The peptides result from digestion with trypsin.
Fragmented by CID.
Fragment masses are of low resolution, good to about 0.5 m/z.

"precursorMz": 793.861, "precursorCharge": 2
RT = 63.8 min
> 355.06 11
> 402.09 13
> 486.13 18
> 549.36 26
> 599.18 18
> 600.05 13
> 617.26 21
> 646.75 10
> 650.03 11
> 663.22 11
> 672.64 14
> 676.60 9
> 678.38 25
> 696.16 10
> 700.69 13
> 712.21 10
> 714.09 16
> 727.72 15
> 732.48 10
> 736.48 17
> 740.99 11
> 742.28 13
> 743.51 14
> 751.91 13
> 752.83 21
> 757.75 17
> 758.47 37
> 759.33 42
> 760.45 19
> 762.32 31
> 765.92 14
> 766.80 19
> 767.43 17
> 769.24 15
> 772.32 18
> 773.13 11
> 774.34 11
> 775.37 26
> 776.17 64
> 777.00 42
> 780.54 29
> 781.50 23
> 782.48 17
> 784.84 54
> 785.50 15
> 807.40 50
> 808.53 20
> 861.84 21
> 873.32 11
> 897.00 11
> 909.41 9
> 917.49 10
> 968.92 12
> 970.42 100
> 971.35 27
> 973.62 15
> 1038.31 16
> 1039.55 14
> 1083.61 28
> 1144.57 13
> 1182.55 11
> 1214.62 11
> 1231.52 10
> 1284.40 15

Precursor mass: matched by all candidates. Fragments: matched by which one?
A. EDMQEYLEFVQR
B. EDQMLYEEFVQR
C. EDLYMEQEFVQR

EDQMLYEEFVQR, option B. Matched fragment ions of the b and y series: 7 for A, 13 for B and 7 for C.

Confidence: 0.99
Interpreted peaks: y7 at 970.42; precursor-H2O²⁺ at 784.84; y6 at 807.40; b6-H2O at 762.32; y8 at 1083.61; y7+i at 971.35; y4 at 549.36; y5 at 678.38; b5 at 617.26; y6+i at 808.53; b5-H2O at 599.18; y9 at 1214.62; b3-H2O at 355.06; b7 at 909.41